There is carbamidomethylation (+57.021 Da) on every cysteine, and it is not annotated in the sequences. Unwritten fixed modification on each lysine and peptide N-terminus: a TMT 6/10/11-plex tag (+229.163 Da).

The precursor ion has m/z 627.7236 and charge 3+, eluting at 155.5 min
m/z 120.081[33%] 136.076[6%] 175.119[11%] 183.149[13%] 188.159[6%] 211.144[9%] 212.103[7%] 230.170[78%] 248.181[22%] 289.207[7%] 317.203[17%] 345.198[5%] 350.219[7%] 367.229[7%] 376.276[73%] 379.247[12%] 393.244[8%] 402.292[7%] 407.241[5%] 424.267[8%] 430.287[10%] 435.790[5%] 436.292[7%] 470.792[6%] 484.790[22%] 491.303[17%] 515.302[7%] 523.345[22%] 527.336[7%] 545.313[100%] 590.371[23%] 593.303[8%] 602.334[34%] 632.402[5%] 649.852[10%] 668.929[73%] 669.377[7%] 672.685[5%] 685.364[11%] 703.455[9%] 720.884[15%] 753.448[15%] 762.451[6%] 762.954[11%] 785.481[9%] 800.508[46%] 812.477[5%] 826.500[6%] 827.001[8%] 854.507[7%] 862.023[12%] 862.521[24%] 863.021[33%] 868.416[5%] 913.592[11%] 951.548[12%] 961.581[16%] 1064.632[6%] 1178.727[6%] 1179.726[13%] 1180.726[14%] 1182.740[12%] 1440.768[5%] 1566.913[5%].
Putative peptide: SIDGPIRLPIVDK
Match confidence: 0.99
Mass error: -0.6 ppm; Bond coverage: 11 of 12; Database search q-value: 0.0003; Source protein: Eukaryotic peptide chain release factor GTP-binding subunit ERF3B (GSPT2, Q8IYD1); Protein's organism: Homo sapiens; Neutral mass: 1880.149 Da; Order not fixed by the main ion series: P5-I6
Peak annotations: 183.149 [int. PI-CO] | 211.144 [int. PI] | 230.170 [whole tag] | 289.207 [a1] | 317.203 [b1] | 376.276 [y1] | 402.292 [a2] | 424.267 [int. GPIR] | 430.287 [b2] | 484.790 [b7 2+] | 491.303 [y2] | 545.313 [b3] | 590.371 [y3] | 602.334 [b4] | 668.929 [y10 2+] | 703.455 [y4] | 753.448 [b12 2+] | 800.508 [y5] | 812.477 [b6] | 913.592 [y6] | 951.548 [b7-NH3] | 1064.632 [b8-NH3]

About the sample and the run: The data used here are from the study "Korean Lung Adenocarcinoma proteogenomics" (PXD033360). Biological source: Homo sapiens. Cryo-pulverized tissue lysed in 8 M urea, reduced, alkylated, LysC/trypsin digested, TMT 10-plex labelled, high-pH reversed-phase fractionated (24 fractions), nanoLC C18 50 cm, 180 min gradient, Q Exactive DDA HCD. Sample conditions: material: lung tissue; clinical group: never-smoker lung adenocarcinoma without EGFR or ALK alteration; extract: tryptic peptides, high-pH reversed-phase fraction, global proteome; fraction: 18. Peptides were generated by digestion with trypsin. Fragmentation: HCD; instrument: Q Exactive.